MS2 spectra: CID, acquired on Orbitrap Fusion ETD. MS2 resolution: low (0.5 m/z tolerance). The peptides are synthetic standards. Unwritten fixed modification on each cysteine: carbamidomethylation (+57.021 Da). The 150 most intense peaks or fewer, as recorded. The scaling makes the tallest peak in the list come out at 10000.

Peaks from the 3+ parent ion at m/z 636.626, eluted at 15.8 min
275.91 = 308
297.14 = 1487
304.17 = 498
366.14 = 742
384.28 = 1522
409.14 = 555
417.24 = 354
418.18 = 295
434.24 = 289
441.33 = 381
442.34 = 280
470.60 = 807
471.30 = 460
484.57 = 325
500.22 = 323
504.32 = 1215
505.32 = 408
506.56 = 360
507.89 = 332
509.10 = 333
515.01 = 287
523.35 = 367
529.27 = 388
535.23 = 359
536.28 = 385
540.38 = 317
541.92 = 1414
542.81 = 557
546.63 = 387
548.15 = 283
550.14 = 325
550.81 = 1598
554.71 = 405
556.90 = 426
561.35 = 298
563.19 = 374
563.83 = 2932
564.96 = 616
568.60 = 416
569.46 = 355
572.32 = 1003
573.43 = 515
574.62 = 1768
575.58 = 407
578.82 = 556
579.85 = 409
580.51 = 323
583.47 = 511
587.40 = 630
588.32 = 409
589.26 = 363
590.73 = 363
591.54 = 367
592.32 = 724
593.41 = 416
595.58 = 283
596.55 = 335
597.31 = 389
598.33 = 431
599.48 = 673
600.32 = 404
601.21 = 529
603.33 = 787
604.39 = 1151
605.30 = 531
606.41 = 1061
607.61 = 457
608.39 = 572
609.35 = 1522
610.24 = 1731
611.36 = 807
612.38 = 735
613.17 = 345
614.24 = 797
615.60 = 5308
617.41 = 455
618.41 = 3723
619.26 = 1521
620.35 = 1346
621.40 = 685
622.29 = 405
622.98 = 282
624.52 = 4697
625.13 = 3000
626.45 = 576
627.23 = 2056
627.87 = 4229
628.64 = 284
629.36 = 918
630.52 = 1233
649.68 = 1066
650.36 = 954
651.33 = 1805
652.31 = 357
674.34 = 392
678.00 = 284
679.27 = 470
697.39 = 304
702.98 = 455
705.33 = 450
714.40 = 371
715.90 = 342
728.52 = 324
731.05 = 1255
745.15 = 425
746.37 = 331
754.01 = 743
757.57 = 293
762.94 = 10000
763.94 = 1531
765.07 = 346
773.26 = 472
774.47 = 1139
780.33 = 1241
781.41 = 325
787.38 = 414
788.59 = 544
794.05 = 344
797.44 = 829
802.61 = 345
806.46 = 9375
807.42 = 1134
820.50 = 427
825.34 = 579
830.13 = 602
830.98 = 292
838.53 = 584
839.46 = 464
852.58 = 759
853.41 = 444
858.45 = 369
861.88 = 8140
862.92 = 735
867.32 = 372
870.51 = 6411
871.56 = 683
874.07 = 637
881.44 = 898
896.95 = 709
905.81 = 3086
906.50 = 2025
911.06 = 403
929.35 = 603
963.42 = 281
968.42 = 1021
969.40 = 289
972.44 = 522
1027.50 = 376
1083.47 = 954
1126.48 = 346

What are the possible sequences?
PAQSPESKDSTEM[Oxidation]SLER, probability 99%

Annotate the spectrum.
762.94 → y13²⁺
806.46 → y14²⁺
870.51 → y15²⁺
905.81 → y16²⁺
651.33 → y5
610.24 → b6
384.28 → b4
297.14 → b3
780.33 → y6
504.32 → y4
604.39 → y16³⁺
649.68 → y11²⁺
606.41 → y10²⁺
968.42 → y8
1083.47 → y9
629.36 → b12²⁺
881.44 → y7
470.60 → b9²⁺ or y12-H2O³⁺
611.36 → b6+i
825.34 → b8
304.17 → y2
505.32 → y4+i
1027.50 → b10
652.31 → y5+i
417.24 → y3
781.41 → y6+i
697.39 → b7
969.40 → y8+i

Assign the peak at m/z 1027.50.
You are looking at b10 at m/z 1027.50, which corresponds to the first 10 residues (PAQSPESKDS), charge 1+.

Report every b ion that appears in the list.
b3, b4, b6, b7, b8, b10 and b12.